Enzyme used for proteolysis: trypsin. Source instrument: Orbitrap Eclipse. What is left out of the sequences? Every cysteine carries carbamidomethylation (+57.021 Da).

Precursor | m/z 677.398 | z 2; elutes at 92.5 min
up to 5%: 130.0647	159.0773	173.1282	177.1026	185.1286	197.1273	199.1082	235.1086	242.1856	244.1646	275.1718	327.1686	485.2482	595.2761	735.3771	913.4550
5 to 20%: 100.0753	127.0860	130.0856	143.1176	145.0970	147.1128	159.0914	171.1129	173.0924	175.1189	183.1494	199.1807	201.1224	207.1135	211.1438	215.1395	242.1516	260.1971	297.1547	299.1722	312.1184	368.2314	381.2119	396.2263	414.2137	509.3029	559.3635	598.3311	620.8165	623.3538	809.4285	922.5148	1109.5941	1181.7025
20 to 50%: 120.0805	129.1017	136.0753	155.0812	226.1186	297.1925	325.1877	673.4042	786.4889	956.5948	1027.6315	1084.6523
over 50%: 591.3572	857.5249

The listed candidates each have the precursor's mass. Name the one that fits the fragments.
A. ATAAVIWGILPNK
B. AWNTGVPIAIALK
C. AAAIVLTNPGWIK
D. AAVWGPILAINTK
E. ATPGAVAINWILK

E. Matches (b and y ions) = 4 for A, 2 for B, 2 for C, 3 for D and 13 for E.

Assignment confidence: 99%
Peak labels: 591.3572: y(11)^2, 857.5249: y(7), 956.5948: y(8), 1084.6523: y(10), 226.1186: int PGA, 786.4889: y(6), 325.1877: int PGAV, 155.0812: b(2)-H2O, 1027.6315: y(9), 129.1017: y(1)-H2O, 673.4042: y(5), 1181.7025: y(11), 260.1971: y(2), 396.2263: int PGAVA, 147.1128: y(1), 130.0856: y(1)-NH3, 159.0914: immonium W, 145.0970: a(2), 299.1722: a(4), 173.0924: b(2), 143.1176: int AV-CO, 559.3635: y(4), 414.2137: int INW, 242.1516: a(3), 171.1129: int AV, 485.2482: int AINW, 327.1686: b(4), 242.1856: y(2)-H2O, 185.1286: int AI, 199.1082: int TP